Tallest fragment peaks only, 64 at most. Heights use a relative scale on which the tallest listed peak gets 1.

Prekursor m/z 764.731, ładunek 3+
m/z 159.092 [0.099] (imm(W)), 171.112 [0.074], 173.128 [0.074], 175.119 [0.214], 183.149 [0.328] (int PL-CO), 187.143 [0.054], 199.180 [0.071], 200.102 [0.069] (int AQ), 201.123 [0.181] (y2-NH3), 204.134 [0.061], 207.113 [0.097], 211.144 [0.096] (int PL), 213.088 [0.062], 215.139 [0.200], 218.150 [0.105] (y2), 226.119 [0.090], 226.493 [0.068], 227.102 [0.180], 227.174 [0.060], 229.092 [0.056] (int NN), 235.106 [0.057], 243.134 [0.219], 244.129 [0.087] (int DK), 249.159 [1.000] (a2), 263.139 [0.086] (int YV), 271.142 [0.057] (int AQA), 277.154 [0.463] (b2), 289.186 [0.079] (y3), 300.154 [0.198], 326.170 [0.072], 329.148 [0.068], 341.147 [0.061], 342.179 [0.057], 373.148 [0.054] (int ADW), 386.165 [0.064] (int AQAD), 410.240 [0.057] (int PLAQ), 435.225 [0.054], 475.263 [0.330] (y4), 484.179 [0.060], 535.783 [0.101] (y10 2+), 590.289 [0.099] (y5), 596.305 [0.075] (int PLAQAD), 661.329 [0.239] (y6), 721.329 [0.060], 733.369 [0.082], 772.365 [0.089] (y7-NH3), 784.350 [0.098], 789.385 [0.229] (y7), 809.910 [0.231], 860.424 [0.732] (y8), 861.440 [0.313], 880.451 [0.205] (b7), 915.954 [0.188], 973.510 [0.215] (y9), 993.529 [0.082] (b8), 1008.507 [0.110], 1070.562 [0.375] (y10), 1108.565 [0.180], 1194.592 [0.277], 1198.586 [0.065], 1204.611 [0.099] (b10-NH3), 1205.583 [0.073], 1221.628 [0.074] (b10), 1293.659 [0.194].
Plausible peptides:
1. LYVDKNFINNPLAQADWAAK via the M+1 peak (55%)
2. LYVDKNFIN(deam)NPLAQADWAAK (30%)
A deamidated peptide is hard to tell from a heavier isotope of the unmodified one.
Source protein: Myosin-9 (MYH9, P35579)
Location: 10-29
Taxon: Homo sapiens

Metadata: Sample from Homo sapiens. Conditions of this sample: clinical group: rheumatoid arthritis; material: CD56+ NK cells; method: LC-MS/MS Q Exactive. The technique used to fragment the peptides was HCD.